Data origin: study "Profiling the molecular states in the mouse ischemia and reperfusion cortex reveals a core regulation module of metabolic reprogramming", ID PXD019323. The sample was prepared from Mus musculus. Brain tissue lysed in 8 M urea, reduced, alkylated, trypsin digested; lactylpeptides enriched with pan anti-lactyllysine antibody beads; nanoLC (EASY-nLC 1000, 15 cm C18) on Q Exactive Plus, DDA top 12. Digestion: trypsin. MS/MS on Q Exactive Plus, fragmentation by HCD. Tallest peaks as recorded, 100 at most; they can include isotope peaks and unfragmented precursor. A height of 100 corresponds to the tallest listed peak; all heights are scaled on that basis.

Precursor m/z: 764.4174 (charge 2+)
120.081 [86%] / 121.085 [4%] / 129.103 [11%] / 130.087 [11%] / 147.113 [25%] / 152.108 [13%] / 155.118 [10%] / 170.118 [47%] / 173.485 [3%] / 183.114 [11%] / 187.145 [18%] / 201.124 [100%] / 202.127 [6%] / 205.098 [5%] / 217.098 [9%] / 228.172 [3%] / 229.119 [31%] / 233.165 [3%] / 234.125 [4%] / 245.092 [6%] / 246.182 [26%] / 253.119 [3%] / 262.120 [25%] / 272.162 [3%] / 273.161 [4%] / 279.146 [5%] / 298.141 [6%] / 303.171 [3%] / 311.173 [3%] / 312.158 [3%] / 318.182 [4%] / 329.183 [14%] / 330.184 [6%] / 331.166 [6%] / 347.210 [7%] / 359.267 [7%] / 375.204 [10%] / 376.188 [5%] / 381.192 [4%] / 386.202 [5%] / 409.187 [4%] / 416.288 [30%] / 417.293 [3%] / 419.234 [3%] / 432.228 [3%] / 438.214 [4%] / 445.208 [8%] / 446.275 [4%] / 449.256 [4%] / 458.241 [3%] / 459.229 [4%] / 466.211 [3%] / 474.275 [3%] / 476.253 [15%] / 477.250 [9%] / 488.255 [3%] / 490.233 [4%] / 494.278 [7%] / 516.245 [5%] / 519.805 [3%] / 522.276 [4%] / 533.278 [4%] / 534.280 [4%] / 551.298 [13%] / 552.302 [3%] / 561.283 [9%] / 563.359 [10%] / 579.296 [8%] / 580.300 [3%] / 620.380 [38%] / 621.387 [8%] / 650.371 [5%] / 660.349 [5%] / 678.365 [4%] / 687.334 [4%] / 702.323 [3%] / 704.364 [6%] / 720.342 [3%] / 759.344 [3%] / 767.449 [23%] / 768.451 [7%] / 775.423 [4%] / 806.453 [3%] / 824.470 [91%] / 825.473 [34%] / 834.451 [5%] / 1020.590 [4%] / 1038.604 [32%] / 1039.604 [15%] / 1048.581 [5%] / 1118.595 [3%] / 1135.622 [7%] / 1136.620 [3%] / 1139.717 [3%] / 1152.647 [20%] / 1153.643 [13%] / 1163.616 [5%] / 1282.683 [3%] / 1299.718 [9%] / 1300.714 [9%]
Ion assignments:
y1 147.113
y2 246.182
y3 359.267
y4 416.288
y5 563.359
y6 620.380
y7 767.449
y8 824.470
y9 1038.604
y9++ 519.805
y10 1152.647
y11 1299.718
b2 229.119
b3 376.188
b4 490.233
b5 704.364
b6++ 381.192
y1-H2O 129.103
y1-NH3 130.087
y2-H2O 228.172
y10-NH3 1135.622
y11-NH3 1282.683
b5-NH3 687.334
a2 201.124
GF internal 205.098
FN-CO internal 234.125
FN internal 262.120
K[hydroxyisobutyryl]G internal 272.162
FGL internal 318.182
NK[hydroxyisobutyryl] internal 329.183
IFN internal 375.204
NK[hydroxyisobutyryl]G internal 386.202
GFGF internal 409.187
K[hydroxyisobutyryl]GF internal 419.234
FNK[hydroxyisobutyryl] internal 476.253
FNK[hydroxyisobutyryl]G internal 533.278
F immonium 120.081
F immonium M+1 121.085
a2 M+1 202.127
NK[hydroxyisobutyryl] internal M+1 330.184
y4 M+1 417.293
y6 M+1 621.387
y7 M+1 768.451
y8 M+1 825.473
y9 M+1 1039.604
y10-NH3 M+1 1136.620
y10 M+1 1153.643
y11 M+1 1300.714
Assignment: DIFNK[hydroxyisobutyryl]GFGFGLVK [0.90]
Mods: hydroxyisobutyrylation on K5 | Chemical formula: C74H110N16O19 | Precursor mass error: +4.5 ppm | Share of listed intensity explained: 72% | Bonds covered: 11 of 12 | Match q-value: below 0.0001 | Protein: Non-selective voltage-gated ion channel VDAC2 (Vdac2, Q60930) | Species: Mus musculus | Residues whose order the peaks leave open: D1-I2